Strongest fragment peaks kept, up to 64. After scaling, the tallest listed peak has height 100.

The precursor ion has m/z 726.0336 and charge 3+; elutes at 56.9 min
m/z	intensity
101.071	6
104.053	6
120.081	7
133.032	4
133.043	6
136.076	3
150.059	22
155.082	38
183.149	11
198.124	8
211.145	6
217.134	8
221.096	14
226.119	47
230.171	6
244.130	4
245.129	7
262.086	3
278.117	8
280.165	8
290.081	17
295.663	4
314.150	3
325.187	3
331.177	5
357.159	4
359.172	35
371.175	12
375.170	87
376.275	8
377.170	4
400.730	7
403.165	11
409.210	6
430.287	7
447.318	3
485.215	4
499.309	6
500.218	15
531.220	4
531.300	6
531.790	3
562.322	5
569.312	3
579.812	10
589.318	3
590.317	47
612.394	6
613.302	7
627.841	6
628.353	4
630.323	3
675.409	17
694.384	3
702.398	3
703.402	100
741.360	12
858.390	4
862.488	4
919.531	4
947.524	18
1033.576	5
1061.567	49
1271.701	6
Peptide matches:
1. [TMT6plex]-SLC[Carbamidomethyl]IPFNPLC[Carbamidomethyl]ELQPGAM 99%
Mods: a TMT 6/10/11-plex tag on the N-terminus, carbamidomethylation on C3 and carbamidomethylation on C10
Formula: C93[13C]4H155N22[15N]O27S3
Backbone bonds with an ion: 10 of 16
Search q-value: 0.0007
Fragment annotation:
101.071	6	Q immonium
104.053	6	M immonium
120.081	7	F immonium
133.032	4	none
133.043	6	C(cam) immonium
136.076	3	none
150.059	22	y1
155.082	38	int. PG
183.149	11	int. IP-CO
198.124	8	int. QP-CO
211.145	6	int. IP
217.134	8	int. PF-CO
221.096	14	y2
226.119	47	int. QP
230.171	6	whole tag
244.130	4	none
245.129	7	int. PF
262.086	3	int. C[Carbamidomethyl]E-CO
278.117	8	y3
280.165	8	none
290.081	17	int. C[Carbamidomethyl]E
295.663	4	none
314.150	3	none
325.187	3	int. NPL
331.177	5	none
357.159	4	y4-H2O
359.172	35	int. PFN
371.175	12	int. C[Carbamidomethyl]IP
375.170	87	y4
376.275	8	none
377.170	4	none
400.730	7	none
403.165	11	int. LC[Carbamidomethyl]E
409.210	6	none
430.287	7	b2
447.318	3	none
485.215	4	int. NPLC[Carbamidomethyl]
499.309	6	none
500.218	15	int. PLC[Carbamidomethyl]E
531.220	4	int. C[Carbamidomethyl]ELQ
531.300	6	none
531.790	3	none
562.322	5	a3
569.312	3	int. PFNPL
579.812	10	none
589.318	3	none
590.317	47	b3
612.394	6	none
613.302	7	int. PLC[Carbamidomethyl]EL
627.841	6	none
628.353	4	none
630.323	3	none
675.409	17	a4
694.384	3	none
702.398	3	none
703.402	100	b4
741.360	12	int. PLC[Carbamidomethyl]ELQ
858.390	4	none
862.488	4	none
919.531	4	a6
947.524	18	b6
1033.576	5	a7
1061.567	49	b7
1271.701	6	b9

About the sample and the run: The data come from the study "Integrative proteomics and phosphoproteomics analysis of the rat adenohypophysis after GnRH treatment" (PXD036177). The sample material stems from Rattus norvegicus. Conditions of this sample: material: adenohypophysis; multiplexed conditions: negative control and GnRH (gonadorelin) treated. Cleavage enzyme: trypsin. Mass spectrometer: Q Exactive HF. Fragmentation method: HCD.